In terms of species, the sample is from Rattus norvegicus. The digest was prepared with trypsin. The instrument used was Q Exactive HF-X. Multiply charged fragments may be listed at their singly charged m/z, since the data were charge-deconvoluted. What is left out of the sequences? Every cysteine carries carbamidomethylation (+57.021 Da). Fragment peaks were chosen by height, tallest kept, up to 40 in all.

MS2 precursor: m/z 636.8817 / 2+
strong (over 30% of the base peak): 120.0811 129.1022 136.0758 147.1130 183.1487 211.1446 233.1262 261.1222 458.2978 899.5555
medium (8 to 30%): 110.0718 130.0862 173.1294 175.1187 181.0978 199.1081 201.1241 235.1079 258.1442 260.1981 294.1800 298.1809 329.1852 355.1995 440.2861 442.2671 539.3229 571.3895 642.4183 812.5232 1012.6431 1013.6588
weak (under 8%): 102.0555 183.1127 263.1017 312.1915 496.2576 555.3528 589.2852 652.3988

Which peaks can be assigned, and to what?
147.1130 (y1); 260.1981 (y2); 458.2978 (y4); 571.3895 (y5); 642.4183 (y6); 812.5232 (y8); 899.5555 (y9); 1012.6431 (y10); 555.3528 (y11++); 261.1222 (b2); 129.1022 (y1-H2O); 130.0862 (y1-NH3); 440.2861 (y4-H2O); 233.1262 (a2); 173.1294 (internal LS-CO); 181.0978 (internal PT-H2O); 183.1127 (internal LS-H2O); 183.1487 (internal PL-CO); 199.1081 (internal PT); 201.1241 (internal LS); 211.1446 (internal PL); 258.1442 (internal LSG); 294.1800 (internal LPT-H2O); 312.1915 (internal LPT); 329.1852 (internal SGLA); 355.1995 (internal PLSG); 539.3229 (internal PLSGLA); 136.0758 (imm(Y))

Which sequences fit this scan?
YPLSGLALPTLK
Certainty: very strong

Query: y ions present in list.
y1, y2, y4, y5, y6, y8, y9, y10 and y11.

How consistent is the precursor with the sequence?
The mass error is -0.1 ppm, as the calculated m/z is 636.8817.